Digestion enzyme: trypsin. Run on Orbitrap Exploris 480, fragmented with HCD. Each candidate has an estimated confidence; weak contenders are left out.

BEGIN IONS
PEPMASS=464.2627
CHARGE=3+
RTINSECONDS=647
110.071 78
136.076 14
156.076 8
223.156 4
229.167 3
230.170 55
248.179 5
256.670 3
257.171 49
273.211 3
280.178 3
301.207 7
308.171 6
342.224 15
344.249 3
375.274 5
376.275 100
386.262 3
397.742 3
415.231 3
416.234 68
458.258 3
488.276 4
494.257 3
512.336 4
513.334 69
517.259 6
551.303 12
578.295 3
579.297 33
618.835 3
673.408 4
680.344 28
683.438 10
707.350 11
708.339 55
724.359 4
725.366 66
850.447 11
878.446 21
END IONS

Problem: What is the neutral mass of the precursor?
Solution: 1389.766 Da [(m/z − 1.00728) × 3].

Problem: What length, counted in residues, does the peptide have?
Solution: 7 residues in total.

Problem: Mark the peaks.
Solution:
376.28 y1
513.33 y2
257.17 y2^2
683.44 y3
342.22 y3^2
488.28 y5^2
301.21 b1
416.23 b2
579.30 b3
708.34 b4
878.45 b5
397.74 y4-H2O^2
273.21 a1
551.30 a3
680.34 a4
850.45 a5
458.26 prec-H2O^3
280.18 internal K(+42.01)H-CO
308.17 internal K(+42.01)H
110.07 immonium H
136.08 immonium Y
230.17 cleaved tag

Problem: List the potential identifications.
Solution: (+229.16)-ADYEK(+42.01)HK(+229.16) (prob. 90%)

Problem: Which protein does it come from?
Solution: Immunoglobulin kappa constant (IGKC, P01834), residues 77 to 83 (shared; other genes: 1).

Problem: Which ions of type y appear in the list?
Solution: y1, y2, y3 and y5.

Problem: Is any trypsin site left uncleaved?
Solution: No.